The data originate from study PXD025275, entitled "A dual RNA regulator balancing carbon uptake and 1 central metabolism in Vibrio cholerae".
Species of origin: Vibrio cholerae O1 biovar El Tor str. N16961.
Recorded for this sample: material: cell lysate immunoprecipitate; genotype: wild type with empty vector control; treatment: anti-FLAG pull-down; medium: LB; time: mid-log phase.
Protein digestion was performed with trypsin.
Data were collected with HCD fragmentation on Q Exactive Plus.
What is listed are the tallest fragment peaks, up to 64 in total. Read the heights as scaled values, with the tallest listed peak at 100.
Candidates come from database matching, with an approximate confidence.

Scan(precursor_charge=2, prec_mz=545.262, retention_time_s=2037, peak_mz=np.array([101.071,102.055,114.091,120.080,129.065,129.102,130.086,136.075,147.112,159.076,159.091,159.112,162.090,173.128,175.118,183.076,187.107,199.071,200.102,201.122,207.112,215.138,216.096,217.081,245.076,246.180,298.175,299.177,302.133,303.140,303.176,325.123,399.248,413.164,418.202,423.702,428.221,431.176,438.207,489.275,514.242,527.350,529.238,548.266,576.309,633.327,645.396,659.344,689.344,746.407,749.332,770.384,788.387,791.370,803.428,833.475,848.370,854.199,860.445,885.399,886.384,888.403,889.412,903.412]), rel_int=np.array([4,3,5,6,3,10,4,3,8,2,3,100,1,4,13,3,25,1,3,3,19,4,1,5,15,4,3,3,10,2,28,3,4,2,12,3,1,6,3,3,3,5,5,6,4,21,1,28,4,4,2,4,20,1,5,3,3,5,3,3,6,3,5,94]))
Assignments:
175.118  y1+
303.176  y3+
418.202  y4+
659.344  y6+
788.387  y7+
903.412  y8+
187.107  b2+
302.133  b3+
431.176  b4+
529.238  y5-NH3+
885.399  y8-H2O+
886.384  y8-NH3+
413.164  b4-H2O+
159.112  a2+
129.065  int GA
217.081  int DE-CO
245.076  int DE
101.071  immonium Q
102.055  immonium E
First choice: SVDELQDGAR
Chance of being right: 0.99
Calculated mass: 1088.5098 Da; Explained intensity: 67%; Cleavages seen: 6 of 9; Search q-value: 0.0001; Protein: Probable D-methionine-binding lipoprotein MetQ (metQ, Q9KTJ7); Position in protein: 123-132; Protein's organism: Vibrio cholerae; Measured neutral mass: 1088.509 Da; Order taken from the database: S1-V2, L5-Q6, G8-A9